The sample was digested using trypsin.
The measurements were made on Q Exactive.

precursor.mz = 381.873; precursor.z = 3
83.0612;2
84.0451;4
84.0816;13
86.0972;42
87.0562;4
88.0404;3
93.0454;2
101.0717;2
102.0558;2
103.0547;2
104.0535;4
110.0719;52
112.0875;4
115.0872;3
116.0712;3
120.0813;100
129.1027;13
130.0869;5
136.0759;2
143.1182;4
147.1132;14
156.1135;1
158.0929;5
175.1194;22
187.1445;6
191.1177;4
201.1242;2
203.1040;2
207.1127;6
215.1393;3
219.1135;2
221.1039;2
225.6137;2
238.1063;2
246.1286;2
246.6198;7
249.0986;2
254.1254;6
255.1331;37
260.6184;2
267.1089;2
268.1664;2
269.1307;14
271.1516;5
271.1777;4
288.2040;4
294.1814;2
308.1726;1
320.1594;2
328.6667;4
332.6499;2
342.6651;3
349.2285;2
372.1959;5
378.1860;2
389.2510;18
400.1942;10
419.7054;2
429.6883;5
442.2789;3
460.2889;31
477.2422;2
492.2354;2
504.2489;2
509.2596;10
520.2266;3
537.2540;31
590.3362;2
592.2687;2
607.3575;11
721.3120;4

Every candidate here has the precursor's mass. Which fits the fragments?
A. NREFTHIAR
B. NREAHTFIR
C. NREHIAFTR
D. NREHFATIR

D

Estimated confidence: 0.99
Ions assigned:
| m/z | ion |
|---|---|
| 84.05 | imm. E-H2O |
| 86.10 | imm. L/I |
| 87.06 | a1 |
| 102.06 | imm. E |
| 110.07 | imm. H |
| 112.09 | imm. R-NH3 |
| 120.08 | imm. F |
| 158.09 | y1-NH3 |
| 175.12 | y1 |
| 187.14 | TI-CO internal |
| 191.12 | FA-CO internal |
| 215.14 | TI internal |
| 219.11 | FA internal |
| 249.10 | EH-H2O internal |
| 254.13 | b2-NH3 |
| 260.62 | b4-NH3++ |
| 267.11 | EH internal |
| 269.13 | b4++ |
| 271.15 | b2 |
| 271.18 | y2-NH3 |
| 288.20 | y2 |
| 320.16 | FAT internal |
| 342.67 | b5++ |
| 372.20 | a3 |
| 378.19 | b6++ |
| 389.25 | y3 |
| 400.19 | b3 |
| 419.71 | b7-H2O++ |
| 442.28 | y4-H2O |
| 460.29 | y4 |
| 509.26 | a4 |
| 520.23 | b4-NH3 |
| 537.25 | b4 |
| 590.34 | y5-NH3 |
| 607.36 | y5 |